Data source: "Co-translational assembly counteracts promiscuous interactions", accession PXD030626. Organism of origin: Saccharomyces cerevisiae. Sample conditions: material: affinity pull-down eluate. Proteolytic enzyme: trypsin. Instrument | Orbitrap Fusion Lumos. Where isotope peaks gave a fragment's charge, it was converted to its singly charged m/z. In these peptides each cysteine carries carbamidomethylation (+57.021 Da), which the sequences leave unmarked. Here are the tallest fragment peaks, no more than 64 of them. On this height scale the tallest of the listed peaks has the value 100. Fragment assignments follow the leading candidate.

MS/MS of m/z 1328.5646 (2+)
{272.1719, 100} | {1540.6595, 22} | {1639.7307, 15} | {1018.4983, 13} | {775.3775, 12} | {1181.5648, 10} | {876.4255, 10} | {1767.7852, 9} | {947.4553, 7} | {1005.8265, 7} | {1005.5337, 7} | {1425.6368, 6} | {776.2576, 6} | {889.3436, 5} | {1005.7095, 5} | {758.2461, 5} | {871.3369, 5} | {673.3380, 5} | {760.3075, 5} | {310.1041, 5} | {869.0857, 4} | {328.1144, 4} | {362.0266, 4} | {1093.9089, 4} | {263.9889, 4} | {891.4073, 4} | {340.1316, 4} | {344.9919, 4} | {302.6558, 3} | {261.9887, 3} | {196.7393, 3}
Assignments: 272.1719 y2 +PR, 775.3775 y7, 876.4255 y8 +T, 947.4553 y9 +A, 1018.4983 y10 +A, 1181.5648 y11 +Y, 1425.6368 y13 +DE, 1540.6595 y14 +D, 1639.7307 y15 +V, 1767.7852 y16 +Q, 776.2576 b7, 889.3436 b8 +L, 328.1144 b3-H2O, 758.2461 b7-H2O, 871.3369 b8-H2O
Likeliest peptide: ESEEADDLQVDDEYAATSGIMDPR
Confidence in the match: fairly confident, 90%
Could also be: none
Molecular formula: C108H166N28O48S
Calculated monoisotopic mass: 2655.1130 Da
Share of listed intensity explained: 76%
Organism: Saccharomyces cerevisiae
Neutral mass: 2655.115 Da
Stretches of unproven order: E1-D7, D12-E13, S18-D22, P23-R24